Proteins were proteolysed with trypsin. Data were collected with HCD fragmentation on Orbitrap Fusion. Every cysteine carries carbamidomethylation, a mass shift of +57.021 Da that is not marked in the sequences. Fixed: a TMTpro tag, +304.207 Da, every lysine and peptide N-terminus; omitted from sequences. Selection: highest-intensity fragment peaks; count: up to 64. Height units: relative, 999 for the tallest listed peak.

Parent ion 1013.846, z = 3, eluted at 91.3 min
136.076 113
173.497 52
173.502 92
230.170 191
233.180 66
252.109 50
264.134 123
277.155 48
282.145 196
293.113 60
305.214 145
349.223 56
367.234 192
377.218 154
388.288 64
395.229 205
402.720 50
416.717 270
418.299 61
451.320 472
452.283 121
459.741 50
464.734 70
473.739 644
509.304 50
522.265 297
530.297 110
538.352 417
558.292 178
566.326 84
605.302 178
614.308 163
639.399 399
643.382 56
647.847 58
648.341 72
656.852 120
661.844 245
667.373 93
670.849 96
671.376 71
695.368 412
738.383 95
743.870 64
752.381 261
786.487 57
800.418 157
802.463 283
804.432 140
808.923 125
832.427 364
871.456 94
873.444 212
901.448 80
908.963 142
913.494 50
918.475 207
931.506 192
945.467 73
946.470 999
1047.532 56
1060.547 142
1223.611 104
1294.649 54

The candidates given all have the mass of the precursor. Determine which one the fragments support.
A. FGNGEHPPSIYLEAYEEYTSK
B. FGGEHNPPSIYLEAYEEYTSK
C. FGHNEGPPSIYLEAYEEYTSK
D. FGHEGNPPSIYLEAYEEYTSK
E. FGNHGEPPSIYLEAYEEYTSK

Result: B, FGGEHNPPSIYLEAYEEYTSK. Matched b and y ions by option: 20 for A, 24 for B, 20 for C, 22 for D and 20 for E.

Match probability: 99%
Fragment assignments: Imm-Y 136.076 | int(HN) 252.109 | int(PPS-H2O) 264.134 | int(IY) 277.155 | int(PPS) 282.145 | int(YE) 293.113 | cleaved tag 305.214 | int(PPSI) 395.229 | b(5)++ 416.717 | y(1) 451.320 | b(1) 452.283 | b(6)-H2O++ 464.734 | b(6)++ 473.739 | b(2) 509.304 | b(7)++ 522.265 | y(2) 538.352 | int(PPSIY) 558.292 | b(3) 566.326 | b(9)-H2O++ 605.302 | b(9)++ 614.308 | y(3) 639.399 | b(10)-H2O++ 661.844 | a(4) 667.373 | b(10)++ 670.849 | int(PPSIYL) 671.376 | b(4) 695.368 | b(11)-NH3++ 743.870 | b(11)++ 752.381 | y(4) 802.463 | a(5) 804.432 | b(12)++ 808.923 | b(5) 832.427 | b(13)++ 873.444 | b(14)++ 908.963 | y(5)-H2O 913.494 | a(6) 918.475 | y(5) 931.506 | b(6) 946.470 | y(15)++ 1047.532 | y(6) 1060.547 | y(7) 1223.611 | y(8) 1294.649